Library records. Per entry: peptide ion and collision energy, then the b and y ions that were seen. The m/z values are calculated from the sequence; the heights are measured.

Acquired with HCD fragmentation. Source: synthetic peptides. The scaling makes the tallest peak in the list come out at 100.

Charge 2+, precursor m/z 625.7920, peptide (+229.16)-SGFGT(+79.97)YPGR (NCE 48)
175.119/100 <y1>, 232.140/9 <y2>
317.202/33 <b1>, 329.193/62 <y3>
374.224/55 <b2>, 492.257/19 <y4>
521.292/51 <b3>, 578.314/46 <b4>

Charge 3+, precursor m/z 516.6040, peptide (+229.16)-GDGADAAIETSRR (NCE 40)
166.114/2 <y2^2>, 175.119/38 <y1>
209.630/1 <y3^2>, 260.154/16 <y4^2>
287.192/2 <b1>, 324.675/5 <y5^2>
331.220/1 <y2>, 381.217/9 <y6^2>
402.219/14 <b2>, 416.735/7 <y7^2>
418.252/3 <y3>, 452.254/51 <y8^2>
459.240/13 <b3>, 509.767/3 <y9^2>
519.300/10 <y4>, 530.277/18 <b4>
573.797/21 <y11^2>, 631.310/34 <y12^2>
645.304/100 <b5>, 648.342/12 <y5>
687.347/8 <b12^2>, 716.341/47 <b6>
761.426/5 <y6>, 787.378/41 <b7>
832.464/3 <y7>, 900.462/3 <b8>
903.501/2 <y8>, 1029.505/2 <b9>

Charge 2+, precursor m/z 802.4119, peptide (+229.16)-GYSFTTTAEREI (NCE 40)
287.192/100 <b1>, 417.246/78 <y3>
450.255/53 <b2>, 537.287/86 <b3>
617.325/18 <y5>, 672.343/28 <b10^2>
684.355/88 <b4>, 785.403/61 <b5>
819.421/23 <y7>, 886.451/50 <b6>
920.468/19 <y8>, 987.498/27 <b7>
1058.536/22 <b8>, 1067.537/16 <y9>
1154.569/27 <y10>, 1187.578/23 <b9>

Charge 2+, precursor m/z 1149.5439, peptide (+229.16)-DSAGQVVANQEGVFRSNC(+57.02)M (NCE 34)
310.089/11 <y2>, 345.197/91 <b1>
432.229/43 <b2>, 503.266/35 <b3>
560.288/30 <b4>, 667.265/13 <y5>
688.346/100 <b5>, 787.415/95 <b6>
814.333/10 <y6>, 886.483/61 <b7>
894.466/13 <b15^2>, 957.520/22 <b8>
970.423/52 <y8>, 995.003/16 <b17^2>
1071.563/15 <b9>, 1075.018/22 <b18^2>
1099.466/13 <y9>, 1199.622/11 <b10>
1227.525/13 <y10>, 1328.664/11 <b11>
1341.567/16 <y11>, 1412.604/41 <y12>
1511.673/14 <y13>, 1610.741/13 <y14>
1795.821/7 <y16>, 1953.891/17 <y18>

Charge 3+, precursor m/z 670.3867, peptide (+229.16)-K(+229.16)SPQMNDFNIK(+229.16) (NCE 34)
294.218/8 <b1^2>, 337.734/19 <b2^2>
376.276/80 <y1>, 450.289/68 <b4^2>
489.360/32 <y2>, 515.810/21 <b5^2>
572.831/25 <b6^2>, 587.428/13 <b1>
603.403/42 <y3>, 630.345/100 <b7^2>
674.460/10 <b2>, 703.879/29 <b8^2>
750.471/39 <y4>, 760.900/34 <b9^2>
817.442/11 <b10^2>, 865.498/14 <y5>
899.571/8 <b4>, 979.541/17 <y6>
1110.582/8 <y7>

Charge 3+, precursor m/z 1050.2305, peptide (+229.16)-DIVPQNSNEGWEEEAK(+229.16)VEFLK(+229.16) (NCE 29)
345.197/20 <b1>, 376.276/17 <y1>
458.281/40 <b2>, 489.360/7 <y2>
557.350/97 <b3>, 611.402/3 <y6^2>
636.428/10 <y3>, 646.921/10 <y7^2>
711.442/7 <y8^2>, 765.471/12 <y4>
775.963/7 <y9^2>, 782.461/5 <b5>
840.485/4 <y10^2>, 864.539/10 <y5>
896.504/3 <b6>, 933.524/3 <y11^2>
962.035/15 <y12^2>, 983.536/2 <b7>
1026.556/5 <y13^2>, 1083.578/4 <y14^2>
1097.579/3 <b8>, 1127.094/7 <y15^2>
1143.076/9 <b16^2>, 1184.115/7 <y16^2>
1192.610/5 <b17^2>, 1221.797/4 <y6>
1226.621/6 <b9>, 1248.145/3 <y17^2>
1257.132/5 <b18^2>, 1283.643/3 <b10>
1292.834/5 <y7>, 1296.671/100 <y18^2>
1330.666/4 <b19^2>, 1346.205/11 <y19^2>
1387.208/4 <b20^2>, 1402.747/5 <y20^2>
1421.877/3 <y8>, 1469.722/2 <b11>
1550.919/3 <y9>, 1679.962/3 <y10>
1727.807/2 <b13>, 1856.850/1 <b14>
1923.063/2 <y12>

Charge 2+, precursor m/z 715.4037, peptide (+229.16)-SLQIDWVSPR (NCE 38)
175.119/11 <y1>, 272.172/16 <y2>
317.202/25 <b1>, 359.204/10 <y3>
430.286/15 <b2>, 458.272/5 <y4>
558.345/30 <b3>, 644.352/100 <y5>
671.429/11 <b4>, 759.378/8 <y6>
786.456/84 <b5>, 872.462/6 <y7>
972.535/15 <b6>, 1000.521/7 <y8>
1071.604/8 <b7>, 1113.605/7 <y9>
1158.636/5 <b8>, 1255.688/3 <b9>

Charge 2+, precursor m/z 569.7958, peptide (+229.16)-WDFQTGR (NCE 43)
175.119/78 <y1>, 231.127/4 <y4^2>
232.140/22 <y2>, 333.188/16 <y3>
362.175/1 <y6^2>, 416.250/17 <b1>
461.247/6 <y4>, 531.276/100 <b2>
608.315/61 <y5>, 678.345/21 <b3>
723.342/10 <y6>, 806.403/9 <b4>
907.451/1 <b5>

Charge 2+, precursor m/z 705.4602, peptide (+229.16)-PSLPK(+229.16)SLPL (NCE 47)
132.102/2 <y1>, 229.155/30 <y2>
327.223/4 <b1>, 414.255/100 <b2>
491.328/16 <b5^2>, 527.339/61 <b3>
534.845/22 <b6^2>, 542.352/28 <y8^2>
591.387/3 <b7^2>, 624.392/3 <b4>
786.529/2 <y5>, 883.581/19 <y6>
981.650/3 <b5>

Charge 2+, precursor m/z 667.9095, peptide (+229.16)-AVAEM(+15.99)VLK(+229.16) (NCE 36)
301.207/100 <b1>, 376.276/82 <y1>
400.276/88 <b2>, 471.313/51 <b3>
489.360/54 <y2>, 588.428/36 <y3>
600.355/76 <b4>, 735.464/9 <y4>
747.391/18 <b5>, 846.459/16 <b6>
864.506/7 <y5>, 935.543/16 <y6>
959.543/10 <b7>, 1034.612/10 <y7>

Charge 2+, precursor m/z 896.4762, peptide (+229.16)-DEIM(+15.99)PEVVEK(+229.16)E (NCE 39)
345.197/70 <b1>, 474.240/100 <b2>
505.318/30 <y2>, 587.324/38 <b3>
634.361/17 <y3>, 733.429/11 <y4>
734.359/3 <b4>, 832.498/7 <y5>
960.455/1 <b6>, 961.540/2 <y6>
1058.593/14 <y7>